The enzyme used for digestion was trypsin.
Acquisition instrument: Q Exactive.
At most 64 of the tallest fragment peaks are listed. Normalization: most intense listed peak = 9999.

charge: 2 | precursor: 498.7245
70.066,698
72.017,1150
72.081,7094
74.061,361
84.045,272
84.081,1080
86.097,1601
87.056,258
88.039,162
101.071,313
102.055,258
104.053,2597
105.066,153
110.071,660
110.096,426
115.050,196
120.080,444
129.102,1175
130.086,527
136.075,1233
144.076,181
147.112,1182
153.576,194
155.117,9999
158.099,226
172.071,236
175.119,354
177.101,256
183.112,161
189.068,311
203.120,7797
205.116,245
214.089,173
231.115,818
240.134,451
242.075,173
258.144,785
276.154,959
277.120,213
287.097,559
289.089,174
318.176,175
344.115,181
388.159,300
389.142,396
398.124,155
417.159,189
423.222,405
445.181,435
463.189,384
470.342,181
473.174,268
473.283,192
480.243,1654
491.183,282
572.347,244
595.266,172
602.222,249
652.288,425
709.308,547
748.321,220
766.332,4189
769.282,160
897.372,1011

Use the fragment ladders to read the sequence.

Precursor m/z 498.7245 at 2+ works out to 995.434 Da neutral mass.

With water plus a proton (19.018) as the starting point, the y ladder from the C-terminus reads:
y1 147.112: +128.094 = K
y2 276.154: +129.042 = E
y3 423.222: +147.068 = F
y4 480.243: +57.021 = G
y5 595.266: +115.023 = D
y6 652.288: +57.022 = G
y7 709.308: +57.020 = G
y8 766.332: +57.024 = G
y9 897.372: +131.040 = M
From the final y ion to the full peptide (MH+): 99.07 = V

The assignment is VMGGGDGFEK, and calculation gives its mass as 995.438 Da.

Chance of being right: 0.99
Assignments: 147.11 -> y1, 276.15 -> y2, 423.22 -> y3, 480.24 -> y4, 595.27 -> y5, 652.29 -> y6, 709.31 -> y7, 766.33 -> y8, 897.37 -> y9, 231.12 -> b2, 129.10 -> y1-H2O, 130.09 -> y1-NH3, 258.14 -> y2-H2O, 748.32 -> y8-H2O, 203.12 -> a2, 87.06 -> int(GG-CO), 115.05 -> int(GG), 172.07 -> int(GGG), 189.07 -> int(MG), 287.10 -> int(GGGD), 72.08 -> imm. V, 84.05 -> imm. E-H2O, 84.08 -> imm. K-NH3, 88.04 -> imm. D, 102.06 -> imm. E, 104.05 -> imm. M, 120.08 -> imm. F